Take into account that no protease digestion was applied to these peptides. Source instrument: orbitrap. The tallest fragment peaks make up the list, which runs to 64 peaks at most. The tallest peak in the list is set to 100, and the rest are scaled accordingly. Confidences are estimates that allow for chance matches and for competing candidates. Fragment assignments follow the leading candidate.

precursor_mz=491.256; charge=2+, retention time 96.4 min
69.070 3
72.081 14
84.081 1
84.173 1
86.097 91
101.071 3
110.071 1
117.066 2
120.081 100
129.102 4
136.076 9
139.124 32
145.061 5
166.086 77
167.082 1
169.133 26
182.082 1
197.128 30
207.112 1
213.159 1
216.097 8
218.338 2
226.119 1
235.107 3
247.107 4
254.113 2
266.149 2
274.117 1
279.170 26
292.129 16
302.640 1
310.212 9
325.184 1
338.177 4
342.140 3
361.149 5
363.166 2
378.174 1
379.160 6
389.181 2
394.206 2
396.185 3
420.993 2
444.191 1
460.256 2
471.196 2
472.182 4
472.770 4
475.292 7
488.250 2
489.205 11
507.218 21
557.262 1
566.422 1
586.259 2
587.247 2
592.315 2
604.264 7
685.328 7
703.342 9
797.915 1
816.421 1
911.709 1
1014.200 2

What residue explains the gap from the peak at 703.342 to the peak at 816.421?
Gap 113.079: leucine or isoleucine (L/I), residue mass 113.084.

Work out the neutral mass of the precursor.
Neutral mass = 2 × (m/z − 1.00728) = 980.497 Da.

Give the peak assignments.
V immonium (72.081); L/I immonium (86.097); Q immonium (101.071); a_2+ (117.066); F immonium (120.081); b_2+ (145.061); y_1+ (166.086); int. PV-CO (169.133); int. PV (197.128); int. FS-CO (207.112); int. VI (213.159); int. SQ (216.097); int. QP (226.119); int. FS (235.107); b_3-H2O+ (274.117); y_2+ (279.170); b_3+ (292.129); int. PVI (310.212); int. QPV (325.184); b_4-H2O+ (361.149); int. FSQ (363.166); b_4+ (379.160); y_4+ (475.292); b_5-H2O+ (489.205); b_5+ (507.218); b_6-H2O+ (586.259); b_6-NH3+ (587.247); b_7-H2O+ (685.328); b_7+ (703.342); b_8+ (816.421)

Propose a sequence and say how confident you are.
- SGFSQPVIF, probability 99%

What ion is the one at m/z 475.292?
Ion: y_4+. m/z: 475.292. Corresponds to the last 4 residues (PVIF), charge 1+.

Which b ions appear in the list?
b2, b3, b4, b5, b7 and b8.

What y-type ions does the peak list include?
y1, y2 and y4.